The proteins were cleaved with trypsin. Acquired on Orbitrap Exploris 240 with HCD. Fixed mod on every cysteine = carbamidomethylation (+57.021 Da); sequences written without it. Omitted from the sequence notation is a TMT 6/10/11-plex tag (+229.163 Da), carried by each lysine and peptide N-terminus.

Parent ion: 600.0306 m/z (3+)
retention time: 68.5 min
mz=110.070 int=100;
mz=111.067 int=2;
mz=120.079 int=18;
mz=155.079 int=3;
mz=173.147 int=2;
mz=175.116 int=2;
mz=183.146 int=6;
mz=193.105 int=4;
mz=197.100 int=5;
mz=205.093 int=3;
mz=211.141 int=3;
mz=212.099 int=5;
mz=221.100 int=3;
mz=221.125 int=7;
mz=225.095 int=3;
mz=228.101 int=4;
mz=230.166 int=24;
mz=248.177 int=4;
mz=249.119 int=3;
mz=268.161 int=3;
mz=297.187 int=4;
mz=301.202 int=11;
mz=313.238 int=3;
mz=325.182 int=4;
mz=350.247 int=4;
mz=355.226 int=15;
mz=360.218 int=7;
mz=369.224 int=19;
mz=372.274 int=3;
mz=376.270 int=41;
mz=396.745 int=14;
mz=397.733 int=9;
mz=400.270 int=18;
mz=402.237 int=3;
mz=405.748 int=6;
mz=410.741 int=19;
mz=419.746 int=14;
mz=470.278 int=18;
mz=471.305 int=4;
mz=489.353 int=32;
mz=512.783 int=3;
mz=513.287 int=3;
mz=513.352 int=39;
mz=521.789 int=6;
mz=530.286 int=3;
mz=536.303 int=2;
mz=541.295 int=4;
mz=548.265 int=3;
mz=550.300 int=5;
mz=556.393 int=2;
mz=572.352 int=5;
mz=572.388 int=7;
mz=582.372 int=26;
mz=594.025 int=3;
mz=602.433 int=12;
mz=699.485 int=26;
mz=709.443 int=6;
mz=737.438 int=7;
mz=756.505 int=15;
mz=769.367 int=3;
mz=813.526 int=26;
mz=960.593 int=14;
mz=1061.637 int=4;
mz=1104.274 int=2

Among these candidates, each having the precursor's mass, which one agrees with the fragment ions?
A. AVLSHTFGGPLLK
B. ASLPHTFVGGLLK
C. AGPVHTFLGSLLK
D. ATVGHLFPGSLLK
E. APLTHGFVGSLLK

Answer: A
For the b and y ions, the match counts are 17 for A, 4 for B, 4 for C, 4 for D and 4 for E.

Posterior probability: 99%
Interpreted peaks:
y1 +K 376.270
y2 +L 489.353
y3 +L 602.433
y4 +P 699.485
y4++ 350.247
y5 +G 756.505
y6 +G 813.526
y7 +F 960.593
y8 +T 1061.637
b1 +A 301.202
b2 +V 400.270
b3 +L 513.352
b5 +SH 737.438
b5++ 369.224
b6++ +T 419.746
b8++ +FG 521.789
b9++ +G 550.300
b4-H2O 582.372
b5-H2O++ 360.218
b6-H2O++ 410.741
b8-H2O++ 512.783
b9-H2O++ 541.295
a2 372.274
a5 709.443
prec-H2O+++ 594.025
int. GP 155.079
int. PL-CO 183.146
int. SH-CO 197.100
int. FG 205.093
int. PL 211.141
int. GGP 212.099
int. TF-CO 221.125
int. SH 225.095
int. TF 249.119
int. GPL 268.161
int. GGPL 325.182
immonium H 110.070
immonium F 120.079
tag ion 230.166
b8-H2O++ 13C 513.287